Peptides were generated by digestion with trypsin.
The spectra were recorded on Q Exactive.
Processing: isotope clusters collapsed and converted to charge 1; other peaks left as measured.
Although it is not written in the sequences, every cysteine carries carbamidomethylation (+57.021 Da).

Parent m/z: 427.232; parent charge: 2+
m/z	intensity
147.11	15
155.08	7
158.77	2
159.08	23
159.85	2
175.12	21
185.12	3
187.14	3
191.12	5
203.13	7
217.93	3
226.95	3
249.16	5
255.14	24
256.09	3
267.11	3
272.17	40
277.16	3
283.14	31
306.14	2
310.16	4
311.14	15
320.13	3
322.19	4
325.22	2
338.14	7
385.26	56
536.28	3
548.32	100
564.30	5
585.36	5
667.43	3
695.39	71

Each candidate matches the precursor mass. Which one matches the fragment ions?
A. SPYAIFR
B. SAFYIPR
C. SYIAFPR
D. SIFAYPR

B, i.e. SAFYIPR. How many b and y ions does each candidate match? 2 for A, 7 for B, 2 for C and 2 for D.

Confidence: confident
Explained peaks:
  159.08 b2
  175.12 y1
  255.14 y2-NH3
  272.17 y2
  283.14 internal FY-CO
  306.14 b3
  311.14 internal FY
  385.26 y3
  548.32 y4
  695.39 y5